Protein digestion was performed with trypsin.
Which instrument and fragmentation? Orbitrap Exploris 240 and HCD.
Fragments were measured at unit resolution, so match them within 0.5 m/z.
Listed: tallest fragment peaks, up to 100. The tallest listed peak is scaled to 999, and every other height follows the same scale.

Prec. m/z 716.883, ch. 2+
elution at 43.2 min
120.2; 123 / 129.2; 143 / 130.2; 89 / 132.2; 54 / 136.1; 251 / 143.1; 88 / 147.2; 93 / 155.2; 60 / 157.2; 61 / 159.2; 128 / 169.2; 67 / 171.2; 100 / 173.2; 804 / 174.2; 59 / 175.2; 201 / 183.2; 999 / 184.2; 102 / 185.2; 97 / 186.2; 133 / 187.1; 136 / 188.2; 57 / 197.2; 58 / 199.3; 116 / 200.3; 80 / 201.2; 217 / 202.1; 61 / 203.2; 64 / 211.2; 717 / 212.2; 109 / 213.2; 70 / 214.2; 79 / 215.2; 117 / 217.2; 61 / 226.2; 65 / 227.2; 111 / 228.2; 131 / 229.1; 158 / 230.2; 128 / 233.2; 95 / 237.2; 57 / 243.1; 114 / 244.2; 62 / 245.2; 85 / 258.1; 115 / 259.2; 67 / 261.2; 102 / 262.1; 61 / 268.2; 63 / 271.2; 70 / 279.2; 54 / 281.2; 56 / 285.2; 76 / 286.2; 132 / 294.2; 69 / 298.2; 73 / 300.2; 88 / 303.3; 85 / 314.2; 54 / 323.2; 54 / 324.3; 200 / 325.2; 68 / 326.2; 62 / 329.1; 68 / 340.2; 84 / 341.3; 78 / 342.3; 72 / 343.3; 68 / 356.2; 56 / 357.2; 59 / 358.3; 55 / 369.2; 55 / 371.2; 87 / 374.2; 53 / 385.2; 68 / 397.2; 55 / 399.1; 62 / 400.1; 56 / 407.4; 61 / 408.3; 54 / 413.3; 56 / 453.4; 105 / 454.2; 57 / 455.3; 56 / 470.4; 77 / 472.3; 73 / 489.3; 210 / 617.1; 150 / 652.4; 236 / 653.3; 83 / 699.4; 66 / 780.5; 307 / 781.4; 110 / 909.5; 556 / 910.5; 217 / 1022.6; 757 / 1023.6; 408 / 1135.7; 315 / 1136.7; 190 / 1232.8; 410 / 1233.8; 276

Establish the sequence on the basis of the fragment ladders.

A neutral mass of 1431.751 Da follows from the precursor at m/z 716.883 with charge 2+.

y series, C-terminal residue first, counted from water plus a proton (19.018):
y1 175.2: +156.2 = R
y2 303.3: +128.1 = K/Q
y3 489.3: +186.0 = W
y4 652.4: +163.1 = Y
y5 780.5: +128.1 = K/Q
y6 909.5: +129.0 = E
y7 1022.6: +113.1 = L/I
y8 1135.7: +113.1 = L/I
y9 1232.8: +97.1 = P
Mass difference, last y ion to MH+: 200.0 = maybe A + E, or C + P, or L/I + S, or T + V; order not shown

b series, reading in from the N-terminus, initial value a proton (1.007):
b2 201.2: +200.2 = maybe A + E, or C + P, or L/I + S, or T + V; order not shown
b3 298.2: +97.0 = P

Putting the steps together: [gap 200.2]PLLE(K/Q)YW(K/Q)R. This is not a full sequence. L is written for L/I.

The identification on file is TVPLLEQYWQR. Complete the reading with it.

The gap of 200.2 is TV, calculated 200.116.
Its calculated mass is 1431.751 Da, and the precursor gives 1431.751.

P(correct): 99%
Matched peaks: 136.1 is imm Y | 157.2 is y1-H2O | 159.2 is imm W | 173.2 is a2 | 175.2 is y1 | 183.2 is b2-H2O | 201.2 is b2 | 285.2 is y2-H2O | 286.2 is y2-NH3 | 298.2 is b3 | 303.3 is y2 | 472.3 is y3-NH3 | 489.3 is y3 | 617.1 is y9^2 | 652.4 is y4 | 653.3 is y4+i | 780.5 is y5 | 781.4 is y5+i | 909.5 is y6 | 910.5 is y6+i | 1022.6 is y7 | 1023.6 is y7+i | 1135.7 is y8 | 1136.7 is y8+i | 1232.8 is y9 | 1233.8 is y9+i